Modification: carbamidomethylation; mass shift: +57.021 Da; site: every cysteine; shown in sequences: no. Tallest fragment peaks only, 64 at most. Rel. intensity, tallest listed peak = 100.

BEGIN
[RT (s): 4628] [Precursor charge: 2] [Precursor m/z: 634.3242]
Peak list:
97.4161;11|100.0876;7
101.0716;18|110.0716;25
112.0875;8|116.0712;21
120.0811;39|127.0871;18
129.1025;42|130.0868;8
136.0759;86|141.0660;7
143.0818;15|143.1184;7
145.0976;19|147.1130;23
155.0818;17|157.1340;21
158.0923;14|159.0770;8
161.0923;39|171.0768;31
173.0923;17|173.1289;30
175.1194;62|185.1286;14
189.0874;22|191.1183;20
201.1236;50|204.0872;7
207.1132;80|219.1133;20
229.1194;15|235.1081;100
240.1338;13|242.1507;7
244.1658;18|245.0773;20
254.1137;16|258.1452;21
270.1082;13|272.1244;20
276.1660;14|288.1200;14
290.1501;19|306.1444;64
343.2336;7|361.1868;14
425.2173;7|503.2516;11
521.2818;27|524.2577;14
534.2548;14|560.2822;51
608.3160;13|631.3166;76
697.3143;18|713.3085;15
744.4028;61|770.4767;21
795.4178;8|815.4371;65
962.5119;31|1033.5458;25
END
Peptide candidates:
* AYAFALAGNQNK (99%)
Modified residues: none; Monoisotopic mass: 1266.6357 Da; Explained intensity: 55%; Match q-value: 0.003; Species: Mus musculus; Peptide ends: one end was not made by the enzyme
Assigned peaks: 147.1130 [y1], 503.2516 [y4], 560.2822 [y5], 631.3166 [y6], 744.4028 [y7], 815.4371 [y8], 962.5119 [y9], 1033.5458 [y10], 235.1081 [b2], 306.1444 [b3], 524.2577 [b5], 129.1025 [y1-18], 130.0868 [y1-17], 207.1132 [a2], 157.1340 [int(AL-28)], 185.1286 [int(AL)], 191.1183 [int(AF-28)], 219.1133 [int(AF)], 242.1507 [int(LAG)], 290.1501 [int(AFA)], 101.0716 [immonium Q], 120.0811 [immonium F], 136.0759 [immonium Y]

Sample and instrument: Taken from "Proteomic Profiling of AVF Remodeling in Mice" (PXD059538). The biological material was derived from Mus musculus. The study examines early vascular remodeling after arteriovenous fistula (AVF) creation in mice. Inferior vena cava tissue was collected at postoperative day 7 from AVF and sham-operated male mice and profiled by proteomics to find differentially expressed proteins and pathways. Conditions of this sample: material: inferior vena cava tissue; time: postoperative day 7. Protease: trypsin. Which instrument? Q Exactive HF.